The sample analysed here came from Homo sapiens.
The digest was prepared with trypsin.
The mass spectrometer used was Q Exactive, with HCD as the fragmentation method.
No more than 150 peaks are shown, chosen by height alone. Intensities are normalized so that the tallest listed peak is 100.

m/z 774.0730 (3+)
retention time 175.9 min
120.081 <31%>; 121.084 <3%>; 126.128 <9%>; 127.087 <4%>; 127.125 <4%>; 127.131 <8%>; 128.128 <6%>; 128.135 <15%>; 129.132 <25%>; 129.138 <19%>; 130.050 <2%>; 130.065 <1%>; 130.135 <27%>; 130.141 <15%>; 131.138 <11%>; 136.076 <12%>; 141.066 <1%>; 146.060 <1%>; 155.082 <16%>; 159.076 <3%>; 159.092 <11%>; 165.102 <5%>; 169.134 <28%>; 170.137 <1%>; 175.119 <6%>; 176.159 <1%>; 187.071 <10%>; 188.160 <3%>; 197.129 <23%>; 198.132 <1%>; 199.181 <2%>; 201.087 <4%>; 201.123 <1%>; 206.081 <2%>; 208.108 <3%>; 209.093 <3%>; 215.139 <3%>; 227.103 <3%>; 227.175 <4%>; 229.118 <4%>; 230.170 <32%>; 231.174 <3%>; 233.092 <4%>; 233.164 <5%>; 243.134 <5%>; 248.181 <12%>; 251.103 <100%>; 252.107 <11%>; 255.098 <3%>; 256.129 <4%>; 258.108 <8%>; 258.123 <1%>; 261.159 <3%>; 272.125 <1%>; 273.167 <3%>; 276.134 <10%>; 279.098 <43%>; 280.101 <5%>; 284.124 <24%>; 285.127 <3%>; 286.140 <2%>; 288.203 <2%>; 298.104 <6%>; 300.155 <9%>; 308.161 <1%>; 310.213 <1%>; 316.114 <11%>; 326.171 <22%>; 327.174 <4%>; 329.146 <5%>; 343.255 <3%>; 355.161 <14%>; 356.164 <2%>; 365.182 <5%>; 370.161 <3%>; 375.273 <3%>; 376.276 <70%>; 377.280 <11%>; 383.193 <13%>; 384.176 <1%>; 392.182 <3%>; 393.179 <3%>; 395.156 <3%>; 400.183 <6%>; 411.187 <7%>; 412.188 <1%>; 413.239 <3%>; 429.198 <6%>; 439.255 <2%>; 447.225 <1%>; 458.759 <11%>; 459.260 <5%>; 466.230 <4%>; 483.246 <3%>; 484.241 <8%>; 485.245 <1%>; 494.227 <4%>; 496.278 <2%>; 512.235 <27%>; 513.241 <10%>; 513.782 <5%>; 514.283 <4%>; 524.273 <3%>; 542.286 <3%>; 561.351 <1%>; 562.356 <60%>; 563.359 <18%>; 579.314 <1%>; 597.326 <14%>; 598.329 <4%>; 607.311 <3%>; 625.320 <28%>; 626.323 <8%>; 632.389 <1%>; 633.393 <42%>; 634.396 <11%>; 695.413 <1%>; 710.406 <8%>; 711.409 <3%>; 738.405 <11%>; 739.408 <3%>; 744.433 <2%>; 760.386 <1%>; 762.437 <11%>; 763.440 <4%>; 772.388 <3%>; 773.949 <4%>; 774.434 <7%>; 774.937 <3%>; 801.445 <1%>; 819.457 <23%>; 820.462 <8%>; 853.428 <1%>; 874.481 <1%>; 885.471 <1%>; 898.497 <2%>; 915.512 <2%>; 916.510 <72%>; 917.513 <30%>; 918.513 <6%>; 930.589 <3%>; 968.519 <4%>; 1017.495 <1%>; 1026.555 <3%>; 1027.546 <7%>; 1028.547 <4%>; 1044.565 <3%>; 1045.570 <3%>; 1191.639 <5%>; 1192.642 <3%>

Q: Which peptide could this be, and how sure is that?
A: DYIPVEGELLFQPGEAWK(tmt)
Confidence in the match: 99%
Runners-up: n/a

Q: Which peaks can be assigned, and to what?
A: 120.081 [F immonium], 121.084 [F immonium isotope], 126.128 [tag reporter], 127.087 [internal PG-CO], 127.125 [tag reporter], 127.131 [tag reporter], 128.128 [tag reporter], 128.135 [tag reporter], 129.132 [tag reporter], 129.138 [tag reporter], 130.135 [tag reporter], 130.141 [tag reporter], 131.138 [tag reporter], 136.076 [Y immonium], 155.082 [internal PG], 159.076 [internal EG-CO], 159.092 [W immonium], 169.134 [internal PV-CO], 170.137 [internal PV-CO isotope], 187.071 [internal EG], 197.129 [internal PV], 198.132 [internal PV isotope], 199.181 [internal LL-CO], 201.087 [internal EA], 201.123 [internal VE-CO], 215.139 [internal EL-CO], 227.175 [internal LL], 229.118 [internal VE], 230.170 [tag ion], 231.174 [tag ion isotope], 233.164 [internal LF-CO], 243.134 [internal EL], 251.103 [a2], 252.107 [a2 isotope], 258.108 [internal GEA], 258.123 [internal AW], 261.159 [internal LF], 273.167 [y2-NH3^2+], 276.134 [internal FQ], 279.098 [b2], 280.101 [b2 isotope], 284.124 [internal PGE], 285.127 [internal PGE isotope], 286.140 [internal VEG], 298.104 [internal EGE-H2O], 300.155 [internal GEL], 308.161 [internal PVE-H2O], 310.213 [internal IPV], 316.114 [internal EGE], 326.171 [internal PVE], 327.174 [internal PVE isotope], 355.161 [internal PGEA], 356.164 [internal PGEA isotope], 376.276 [y1], 377.280 [y1 isotope], 383.193 [internal PVEG], 392.182 [b3], 413.239 [internal GELL], 429.198 [internal EGEL], 439.255 [internal IPVE], 458.759 [y6^2+], 459.260 [y6^2+ isotope], 512.235 [internal PVEGE], 513.241 [internal PVEGE isotope], 513.782 [y7-H2O^2+], 514.283 [y7-H2O^2+ isotope], 562.356 [y2], 563.359 [y2 isotope], 625.320 [internal PVEGEL], 626.323 [internal PVEGEL isotope], 633.393 [y3], 634.396 [y3 isotope], 762.437 [y4], 763.440 [y4 isotope], 801.445 [y5-H2O], 819.457 [y5], 820.462 [y5 isotope], 898.497 [y6-H2O], 916.510 [y6], 917.513 [y6 isotope], 918.513 [y6 2nd isotope], 1026.555 [y7-H2O], 1027.546 [y7-NH3], 1028.547 [y7-NH3 isotope], 1044.565 [y7], 1045.570 [y7 isotope], 1191.639 [y8], 1192.642 [y8 isotope]

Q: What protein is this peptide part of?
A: Integrin beta-4 (ITGB4, P16144), residues 1038 to 1055.